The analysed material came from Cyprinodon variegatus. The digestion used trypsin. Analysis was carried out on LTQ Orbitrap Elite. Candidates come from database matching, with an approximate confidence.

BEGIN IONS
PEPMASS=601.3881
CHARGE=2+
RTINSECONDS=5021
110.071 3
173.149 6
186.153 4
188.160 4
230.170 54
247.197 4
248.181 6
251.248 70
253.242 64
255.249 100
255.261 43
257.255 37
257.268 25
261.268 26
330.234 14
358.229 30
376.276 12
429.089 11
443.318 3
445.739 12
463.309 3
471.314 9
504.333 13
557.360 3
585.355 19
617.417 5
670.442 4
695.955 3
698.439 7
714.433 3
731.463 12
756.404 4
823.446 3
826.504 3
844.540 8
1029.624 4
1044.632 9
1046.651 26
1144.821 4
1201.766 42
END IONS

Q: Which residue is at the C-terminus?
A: That is lysine (K).

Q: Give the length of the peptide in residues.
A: 7 residues long.

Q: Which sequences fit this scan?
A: [+229.1629]-QIGGLQK[+229.1629]
Conf.: high

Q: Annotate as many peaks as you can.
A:
230.170 → whole tag
330.234 → a1
358.229 → b1
376.276 → y1
443.318 → a2
471.314 → b2
504.333 → y2
557.360 → a4
585.355 → b4
617.417 → y3
670.442 → a5
698.439 → b5
714.433 → y5-NH3
731.463 → y5
826.504 → b6
844.540 → y6
1201.766 → prec

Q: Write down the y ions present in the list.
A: y1, y2, y3, y5 and y6.

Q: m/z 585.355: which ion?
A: At m/z 585.355: b4, corresponding to the first 4 residues (QIGG), charge 1+.